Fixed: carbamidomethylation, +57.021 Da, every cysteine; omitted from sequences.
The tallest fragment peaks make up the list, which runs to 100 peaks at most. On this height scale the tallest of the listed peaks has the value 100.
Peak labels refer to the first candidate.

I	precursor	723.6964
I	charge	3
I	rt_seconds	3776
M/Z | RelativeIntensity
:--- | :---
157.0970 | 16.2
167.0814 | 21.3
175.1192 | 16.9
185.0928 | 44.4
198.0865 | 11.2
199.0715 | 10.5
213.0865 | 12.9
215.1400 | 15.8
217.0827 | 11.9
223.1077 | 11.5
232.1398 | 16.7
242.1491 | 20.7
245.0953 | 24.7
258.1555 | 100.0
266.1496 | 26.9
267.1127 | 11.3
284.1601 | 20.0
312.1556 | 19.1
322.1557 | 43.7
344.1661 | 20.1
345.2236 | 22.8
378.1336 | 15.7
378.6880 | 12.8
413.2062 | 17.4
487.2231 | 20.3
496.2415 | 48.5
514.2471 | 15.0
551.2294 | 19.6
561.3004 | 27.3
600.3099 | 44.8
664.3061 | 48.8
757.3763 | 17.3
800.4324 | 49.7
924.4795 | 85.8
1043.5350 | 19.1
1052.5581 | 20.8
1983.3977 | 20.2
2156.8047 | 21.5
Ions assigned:
y1 +R 175.1192
y2 +G 232.1398
y3 +I 345.2236
y5 +SE 561.3004
y8 +SYI 924.4795
y9 +Q 1052.5581
b2 +[Delta:H(2)C(2)]-AS 185.0928
b3 +V 284.1601
b4 +E 413.2062
b5 +T 514.2471
b2-H2O 167.0814
b3-H2O 266.1496
b5-H2O 496.2415
a2 157.0970
int. TEM[Oxidation] 378.1336
Proposed peptides:
* [Delta:H(2)C(2)]-ASVETLTEM[Oxidation]LQSYISEIGR - 90%
Modifications: an acetaldehyde adduct on the N-terminus and oxidation on M9; Protein match: Transcription initiation factor TFIID subunit 8 (TAF8, Q7Z7C8); Residues: 56-74; Species: Homo sapiens; Precursor neutral mass: 2168.067 Da; Order not fixed by the main ion series: A1-S2, L6-L10, S12-I14, S15-E16

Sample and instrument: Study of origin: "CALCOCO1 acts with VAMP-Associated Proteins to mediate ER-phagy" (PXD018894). Species of origin: Homo sapiens. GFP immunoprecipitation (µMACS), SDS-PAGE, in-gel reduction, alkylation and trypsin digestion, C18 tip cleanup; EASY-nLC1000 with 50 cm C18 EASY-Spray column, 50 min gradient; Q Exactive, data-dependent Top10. The sample: strain: Flp-In T-REx HEK293; material: cell lysate; genotype: stable expression of EGFP-CALCOCO1; treatment: bait: EGFP-CALCOCO1; extract: GFP immunoprecipitate. Enzyme used for proteolysis: trypsin. Measured on Q Exactive (HCD).